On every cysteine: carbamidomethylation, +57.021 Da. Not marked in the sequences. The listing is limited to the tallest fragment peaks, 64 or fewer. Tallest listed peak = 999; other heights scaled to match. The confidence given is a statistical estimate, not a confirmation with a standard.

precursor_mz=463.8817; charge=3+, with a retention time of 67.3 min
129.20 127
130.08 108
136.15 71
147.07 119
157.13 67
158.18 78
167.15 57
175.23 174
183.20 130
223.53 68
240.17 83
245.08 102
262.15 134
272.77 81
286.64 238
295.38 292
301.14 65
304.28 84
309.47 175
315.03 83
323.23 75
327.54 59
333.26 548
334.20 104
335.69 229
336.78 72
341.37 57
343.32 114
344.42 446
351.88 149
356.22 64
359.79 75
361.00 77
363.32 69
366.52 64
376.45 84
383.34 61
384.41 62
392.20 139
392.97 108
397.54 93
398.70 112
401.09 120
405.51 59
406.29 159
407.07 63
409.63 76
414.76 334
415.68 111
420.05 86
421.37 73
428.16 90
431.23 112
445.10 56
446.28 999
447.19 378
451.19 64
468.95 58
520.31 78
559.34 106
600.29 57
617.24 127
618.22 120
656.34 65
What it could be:
1. EKT[+79.9663]QS[+79.9663]PILASR 0.99
Modifications: phosphorylation on T3 and phosphorylation on S5
Calculated mass: 1388.6102 Da
Bond coverage: 5 of 10
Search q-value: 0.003
Protein match: Protein HOS4 (HOS4, P40480)
Observed mass: 1388.623 Da
Assignments: y1-H2O (157.13) | y1 (175.23) | b2-H2O (240.17) | y2 (262.15) | y3 (333.26) | y7-H3PO4²⁺ (363.32) | y4 (446.28) | y4 isotope (447.19) | y5 or b10-H3PO4²⁺ (559.34) | y6 (656.34)

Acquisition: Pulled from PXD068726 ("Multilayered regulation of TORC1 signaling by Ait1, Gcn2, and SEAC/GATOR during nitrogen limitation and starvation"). The sample material stems from Saccharomyces cerevisiae. The study examines how the TORC1 regulators Ait1, Gcn2 and SEAC/GATOR tune TORC1 signalling in budding yeast as cells shift from glutamine to proline medium and then to complete nitrogen starvation. Phosphoproteomics, with total protein measured from the enrichment flow-through, is compared across mutant strains and nitrogen conditions. The digesting enzyme was trypsin. Data acquired on Orbitrap Fusion Lumos. MS2 resolution: low (0.5 m/z tolerance).